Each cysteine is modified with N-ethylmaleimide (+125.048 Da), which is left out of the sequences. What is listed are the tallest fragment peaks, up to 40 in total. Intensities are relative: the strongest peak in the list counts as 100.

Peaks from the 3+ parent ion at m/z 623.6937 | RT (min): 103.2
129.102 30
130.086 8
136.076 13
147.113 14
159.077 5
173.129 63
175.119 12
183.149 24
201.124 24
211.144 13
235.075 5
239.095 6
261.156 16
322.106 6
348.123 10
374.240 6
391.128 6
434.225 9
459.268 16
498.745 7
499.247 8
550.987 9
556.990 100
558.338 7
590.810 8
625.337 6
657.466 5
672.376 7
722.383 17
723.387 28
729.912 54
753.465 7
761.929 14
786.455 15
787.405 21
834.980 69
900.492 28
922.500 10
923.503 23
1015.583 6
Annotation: 147.113 [y1+ +K] | 657.466 [y6+] | 1015.583 [y9+ +QDD] | 729.912 [y13++] | 786.455 [y14++ +L] | 834.980 [y15++ +P] | 556.990 [y15+++] | 201.124 [b2+ +TV] | 129.102 [y1-H2O+] | 130.086 [y1-NH3+] | 173.129 [a2+]
Possible peptides:
1. TVPLSVEKQDDGKLLVK, 0.90
PTMs: none; Formula: C83H145N21O27; Theoretical neutral mass: 1868.0619 Da; Error: -1.4 ppm; Intensity explained: 53%; Bond coverage: 6 of 16; Protein: Thioredoxin reductase 1, mitochondrial (Trxr1, P91938); Protein positions: 353-369; Protein's organism: Drosophila melanogaster
Likely also present: SSM[+15.9949]SISNFINK, 2+, precursor 622.30. Ions: 261.156 [y2+] | 322.106 [b3+] | 374.240 [y3+] | 722.383 [y6+] | 922.500 [y8+]

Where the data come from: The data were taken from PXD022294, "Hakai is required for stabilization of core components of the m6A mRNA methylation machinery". The sample was sourced from Drosophila melanogaster. Cleaved with trypsin. Mass spectrometer Q Exactive Plus, fragmentation HCD.